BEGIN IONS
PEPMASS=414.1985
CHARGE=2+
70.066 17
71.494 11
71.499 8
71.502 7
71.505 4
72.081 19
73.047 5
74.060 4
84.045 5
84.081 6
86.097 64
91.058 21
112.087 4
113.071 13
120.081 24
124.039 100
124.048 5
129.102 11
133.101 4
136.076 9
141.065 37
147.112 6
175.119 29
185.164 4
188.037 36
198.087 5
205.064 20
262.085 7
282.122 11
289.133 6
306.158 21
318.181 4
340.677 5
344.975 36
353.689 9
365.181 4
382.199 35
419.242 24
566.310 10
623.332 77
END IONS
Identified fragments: 175.119: y1 +R, 306.158: y2 +M, 419.242: y3 +L, 566.310: y4 +F, 623.332: y5 +G, 205.064: b2 +GM(+15.99), 262.085: b3 +G, 289.133: y2-17, 141.065: b2-64, 198.087: b3-64, 382.199: parent-64^2, 318.181: internal GFL, 86.097: Imm-L/I, 112.087: Imm-R-17, 120.081: Imm-F
Assignment: GM(+15.99)GFLMR
Match confidence: very high
Modified residues: oxidation on M2
Molecular formula: C35H58N10O9S2
Calculated monoisotopic mass: 826.3830 Da
Intensity explained: 50%
Source protein: Stalled ribosome sensor GCN1 (GCN1, Q92616)
Position in protein: 2531-2537
Species: Homo sapiens
Observed mass: 826.382 Da
Stretches of unproven order: G1-M2

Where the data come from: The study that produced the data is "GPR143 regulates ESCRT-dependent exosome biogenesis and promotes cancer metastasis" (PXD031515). Material from Homo sapiens was analysed. Instrument: Q Exactive.